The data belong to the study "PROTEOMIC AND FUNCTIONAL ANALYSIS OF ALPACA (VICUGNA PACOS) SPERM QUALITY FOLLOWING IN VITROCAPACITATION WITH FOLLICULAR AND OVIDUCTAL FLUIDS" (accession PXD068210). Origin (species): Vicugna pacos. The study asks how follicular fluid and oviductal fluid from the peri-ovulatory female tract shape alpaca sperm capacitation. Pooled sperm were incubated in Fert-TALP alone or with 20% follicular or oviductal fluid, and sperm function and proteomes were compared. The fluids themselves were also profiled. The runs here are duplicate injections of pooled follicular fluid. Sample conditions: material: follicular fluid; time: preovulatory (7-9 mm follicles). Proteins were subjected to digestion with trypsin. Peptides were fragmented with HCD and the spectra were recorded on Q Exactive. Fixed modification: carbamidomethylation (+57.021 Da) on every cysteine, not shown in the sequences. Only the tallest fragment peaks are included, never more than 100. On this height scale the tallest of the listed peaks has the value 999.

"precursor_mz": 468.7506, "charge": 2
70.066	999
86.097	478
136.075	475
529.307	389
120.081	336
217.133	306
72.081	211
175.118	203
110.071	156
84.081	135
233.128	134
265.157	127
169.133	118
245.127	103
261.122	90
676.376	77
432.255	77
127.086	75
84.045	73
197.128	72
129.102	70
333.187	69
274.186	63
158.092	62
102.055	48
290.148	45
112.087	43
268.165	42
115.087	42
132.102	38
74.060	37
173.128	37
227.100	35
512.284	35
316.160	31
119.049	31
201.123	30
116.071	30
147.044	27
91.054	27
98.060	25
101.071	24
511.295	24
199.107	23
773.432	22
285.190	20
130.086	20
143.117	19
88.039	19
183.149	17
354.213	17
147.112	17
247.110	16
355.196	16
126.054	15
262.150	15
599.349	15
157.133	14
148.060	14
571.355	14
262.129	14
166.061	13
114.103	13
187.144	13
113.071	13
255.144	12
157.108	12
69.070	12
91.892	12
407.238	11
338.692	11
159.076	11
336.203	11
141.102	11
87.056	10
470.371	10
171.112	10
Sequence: YPFPVASR
Posterior probability: 0.99
Modifications: none
Chemical formula: C45H65N11O11
Precursor mass error: +0.2 ppm
Matched intensity: 69%
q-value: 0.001
Source protein: Complement C2 (C2, A0A6I9IPG5)
Protein's organism: Vicugna pacos
Order taken from the database: none
Annotation:
70.07	P immonium
72.08	V immonium
112.09	R-NH3 immonium
120.08	F immonium
136.08	Y immonium
143.12	int VA-CO
157.11	y(1)-H2O
158.09	y(1)-NH3
159.08	int AS
169.13	int PV-CO
171.11	int VA
175.12	y(1)
197.13	int PV
217.13	int PF-CO
233.13	a(2)
245.13	int PF
261.12	b(2)
262.15	y(2)
265.16	y(5)(2+)
268.17	int PVA
316.16	y(3)-NH3
333.19	y(3)
338.69	y(6)(2+)
355.20	int PVAS
432.26	y(4)
511.30	y(5)-H2O
512.28	y(5)-NH3
529.31	y(5)
676.38	y(6)
773.43	y(7)